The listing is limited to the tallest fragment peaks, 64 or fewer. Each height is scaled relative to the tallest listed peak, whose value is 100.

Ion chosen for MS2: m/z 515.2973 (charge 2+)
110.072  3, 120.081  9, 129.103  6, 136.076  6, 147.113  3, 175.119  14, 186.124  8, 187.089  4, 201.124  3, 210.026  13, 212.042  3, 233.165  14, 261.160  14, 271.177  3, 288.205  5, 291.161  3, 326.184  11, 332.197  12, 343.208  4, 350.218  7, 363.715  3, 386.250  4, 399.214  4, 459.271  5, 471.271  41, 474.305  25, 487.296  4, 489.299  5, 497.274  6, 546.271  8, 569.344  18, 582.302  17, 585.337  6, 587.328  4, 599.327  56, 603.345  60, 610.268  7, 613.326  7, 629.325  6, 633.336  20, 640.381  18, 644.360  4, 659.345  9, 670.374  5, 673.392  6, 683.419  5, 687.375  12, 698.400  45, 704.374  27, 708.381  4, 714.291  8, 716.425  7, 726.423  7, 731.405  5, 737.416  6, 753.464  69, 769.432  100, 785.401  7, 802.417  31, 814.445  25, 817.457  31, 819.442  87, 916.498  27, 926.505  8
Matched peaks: 175.119 -> y1 +R; 343.208 -> y3 +PA; 471.271 -> y5 +GA; 599.327 -> y6 +Q; 698.400 -> y7 +V; 769.432 -> y8 +A; 916.498 -> y9 +F; 261.160 -> b2 +LF; 332.197 -> b3 +A; 687.375 -> b7; 326.184 -> y3-NH3; 582.302 -> y6-NH3; 233.165 -> a2; 120.081 -> immonium F
Leading candidate: LFAVQGAPAR [0.99]
Mods: none
Elemental formula: C47H76N14O12
Calculated mass: 1028.5767 Da
Error: +3.2 ppm
Bond coverage: 7 of 9
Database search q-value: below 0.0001
Protein match: WD domain, G-beta repeat-containing protein (BN1205_068880, B9Q8D6)
Location: 179-188
Species: Toxoplasma gondii
Neutral mass: 1028.580 Da

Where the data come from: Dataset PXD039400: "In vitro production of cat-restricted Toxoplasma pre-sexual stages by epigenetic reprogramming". Species listed for the study: Homo sapiens and Toxoplasma gondii RH. Sample details: strain: RH AP2XII-1 mAID / AP2XI-2 mAID; material: infected human foreskin fibroblast cells; genotype: AP2XII-1 and AP2XI-2 conditional double knockdown (auxin-inducible degron); treatment: indole-3-acetic acid (AP2 depletion); time: 48 h; medium: DMEM with 10% fetal bovine serum. Protease: trypsin. Analysis was carried out on Q Exactive HF.